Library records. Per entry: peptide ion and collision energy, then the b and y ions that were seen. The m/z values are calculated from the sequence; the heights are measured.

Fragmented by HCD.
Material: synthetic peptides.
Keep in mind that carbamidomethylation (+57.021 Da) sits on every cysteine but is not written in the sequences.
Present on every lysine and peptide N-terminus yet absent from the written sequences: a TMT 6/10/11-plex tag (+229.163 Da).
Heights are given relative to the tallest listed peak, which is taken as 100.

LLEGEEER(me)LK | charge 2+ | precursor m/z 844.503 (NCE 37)
343.2543   100% = b1
376.2757   35% = y1
456.3383   47% = b2
459.2845   8% = y5^2
489.3598   21% = y2
523.8058   1% = y6^2
552.3165   25% = y7^2
585.3809   45% = b3
600.3271   16% = b8^2
616.8378   2% = y8^2
642.4024   10% = b4
656.8691   4% = b9^2
659.4766   22% = y3
673.3799   6% = y9^2
771.4450   22% = b5
788.5192   33% = y4
900.4876   23% = b6
917.5618   14% = y5
1029.5302   17% = b7
1103.6259   37% = y7
1199.6470   3% = b8
1232.6685   28% = y8
1345.7524   45% = y9

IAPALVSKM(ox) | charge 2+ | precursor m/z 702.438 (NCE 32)
343.2543   74% = b1
414.2914   100% = b2
495.7964   3% = y7^2
511.3441   2% = b3
523.3112   3% = y2
531.3149   3% = y8^2
582.3813   8% = b4
610.3431   10% = y3
619.9155   26% = b8^2
695.4653   11% = b5
709.4116   5% = y4
794.5338   8% = b6
822.4957   2% = y5
881.5658   2% = b7
893.5328   1% = y6
990.5855   18% = y7
1061.6227   12% = y8

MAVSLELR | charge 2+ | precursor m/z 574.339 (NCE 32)
175.1190   39% = y1
288.2030   100% = y2
361.2107   17% = b1
432.2478   13% = b2
531.3162   15% = b3
617.3617   7% = y5
618.3483   24% = b4
716.4301   9% = y6
731.4323   22% = b5
787.4672   22% = y7
860.4749   91% = b6
973.5590   15% = b7

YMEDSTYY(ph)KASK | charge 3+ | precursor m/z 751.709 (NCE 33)
376.2757   25% = y1
393.2336   44% = b1
446.3050   13% = y4^2
463.3078   28% = y2
524.2740   19% = b2
534.3448   26% = y3
567.8198   13% = y5^2
649.3515   16% = y6^2
653.3166   18% = b3
699.8754   10% = y7^2
743.3914   100% = y8^2
768.3436   70% = b4
800.9048   16% = y9^2
855.3756   6% = b5
860.3907   10% = b9^2
865.4261   6% = y10^2
891.6028   3% = y4
895.9092   6% = b10^2
930.9464   18% = y11^2
939.4253   5% = b11^2
956.4233   5% = b6
1119.4866   2% = b7
1134.6324   1% = y5

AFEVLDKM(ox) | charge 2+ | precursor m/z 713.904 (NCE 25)
301.2073   23% = b1
448.2757   11% = b2
523.3112   100% = y2
577.3184   36% = b3
631.3815   72% = b7^2
638.3381   17% = y3
676.3867   26% = b4
751.4221   20% = y4
789.4708   20% = b5
850.4905   21% = y5
904.4977   83% = b6
1126.6016   13% = y7

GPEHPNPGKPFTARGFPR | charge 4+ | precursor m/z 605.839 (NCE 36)
175.1190   17% = y1
272.1717   3% = y2
287.1917   7% = b1
325.6766   20% = b4^2
374.2030   2% = b5^2
431.2245   19% = b6^2
476.2616   4% = y4
513.2870   51% = b3
520.6384   14% = y12^3
524.7880   7% = y9^2
558.6528   5% = y13^3
573.3190   2% = b12^3
591.0037   100% = y14^3
632.3627   3% = y5
636.6900   3% = y15^3
650.3459   66% = b4
703.3998   7% = y6
712.0551   3% = y17^3
731.9277   5% = y11^2
749.4127   9% = b17^3
780.4540   51% = y12^2
808.9511   6% = b11^2
837.4755   8% = y13^2
861.4417   5% = b6
886.0019   20% = y14^2

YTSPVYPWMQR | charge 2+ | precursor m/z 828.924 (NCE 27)
175.1190   63% = y1
303.1775   10% = y2
393.2336   100% = b1
434.2180   7% = y3
494.2812   50% = b2
581.3132   69% = b3
620.2973   3% = y4
717.3501   46% = y5
777.4344   52% = b5
880.4134   17% = y6
940.4977   69% = b6
979.4818   4% = y7
1076.5345   36% = y8
1163.5667   21% = y9
1223.6299   6% = b8
1264.6143   26% = y10
1354.6703   3% = b9
1482.7289   5% = b10

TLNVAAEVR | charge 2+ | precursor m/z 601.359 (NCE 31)
175.1190   32% = y1
274.1874   100% = y2
331.2179   13% = b1
436.2534   2% = y8^2
444.3019   6% = b2
474.2671   2% = y4
545.3042   8% = y5
644.3726   3% = y6
657.4133   10% = b4
728.4504   10% = b5
758.4155   5% = y7
799.4875   10% = b6
871.4996   5% = y8
928.5301   32% = b7
1027.5985   5% = b8